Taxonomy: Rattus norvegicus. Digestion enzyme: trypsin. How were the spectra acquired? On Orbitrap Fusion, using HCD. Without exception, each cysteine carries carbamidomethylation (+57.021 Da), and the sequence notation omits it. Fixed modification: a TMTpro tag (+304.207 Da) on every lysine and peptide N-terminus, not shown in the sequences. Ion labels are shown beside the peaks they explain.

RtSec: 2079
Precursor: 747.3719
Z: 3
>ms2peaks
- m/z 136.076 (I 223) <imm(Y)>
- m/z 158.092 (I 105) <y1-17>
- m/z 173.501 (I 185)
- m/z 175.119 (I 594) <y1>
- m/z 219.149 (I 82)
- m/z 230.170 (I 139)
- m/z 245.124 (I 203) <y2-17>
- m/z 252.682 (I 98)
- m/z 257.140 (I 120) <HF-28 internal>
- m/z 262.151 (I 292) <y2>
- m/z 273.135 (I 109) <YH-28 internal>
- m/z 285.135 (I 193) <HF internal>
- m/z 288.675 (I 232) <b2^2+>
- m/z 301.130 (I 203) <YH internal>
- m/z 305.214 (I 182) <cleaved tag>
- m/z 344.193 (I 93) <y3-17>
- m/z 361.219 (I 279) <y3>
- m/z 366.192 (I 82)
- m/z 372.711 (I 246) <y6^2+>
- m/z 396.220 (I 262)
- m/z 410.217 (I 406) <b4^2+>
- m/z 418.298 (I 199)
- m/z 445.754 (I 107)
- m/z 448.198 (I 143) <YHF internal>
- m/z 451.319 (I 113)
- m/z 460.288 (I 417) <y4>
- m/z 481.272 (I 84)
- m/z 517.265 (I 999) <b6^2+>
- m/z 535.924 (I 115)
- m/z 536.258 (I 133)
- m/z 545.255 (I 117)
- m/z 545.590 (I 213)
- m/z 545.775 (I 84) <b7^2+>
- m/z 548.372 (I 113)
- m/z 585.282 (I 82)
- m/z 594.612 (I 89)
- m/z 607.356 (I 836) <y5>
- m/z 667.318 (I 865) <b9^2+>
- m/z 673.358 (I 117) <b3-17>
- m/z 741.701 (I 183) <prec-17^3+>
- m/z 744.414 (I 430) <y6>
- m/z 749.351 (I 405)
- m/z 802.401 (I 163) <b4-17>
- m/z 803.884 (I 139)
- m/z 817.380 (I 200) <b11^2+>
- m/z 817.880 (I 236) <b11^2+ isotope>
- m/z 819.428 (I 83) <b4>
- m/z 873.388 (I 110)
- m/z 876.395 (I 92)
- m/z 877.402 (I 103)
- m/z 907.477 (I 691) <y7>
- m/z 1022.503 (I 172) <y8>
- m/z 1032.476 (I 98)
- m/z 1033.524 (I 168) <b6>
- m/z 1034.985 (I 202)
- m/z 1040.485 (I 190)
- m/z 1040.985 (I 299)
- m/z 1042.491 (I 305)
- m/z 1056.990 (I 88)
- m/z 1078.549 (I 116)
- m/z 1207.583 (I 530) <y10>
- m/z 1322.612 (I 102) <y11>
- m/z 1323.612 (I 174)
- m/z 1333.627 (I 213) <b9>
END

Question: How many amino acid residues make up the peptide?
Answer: Number of residues: 16.

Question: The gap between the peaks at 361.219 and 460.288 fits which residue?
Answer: A difference of 99.069 is observed; it matches valine (V), residue mass 99.068.

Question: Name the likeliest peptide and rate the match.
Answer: RDNEVDGQDYHFVVSR
Confidence in the match: 0.99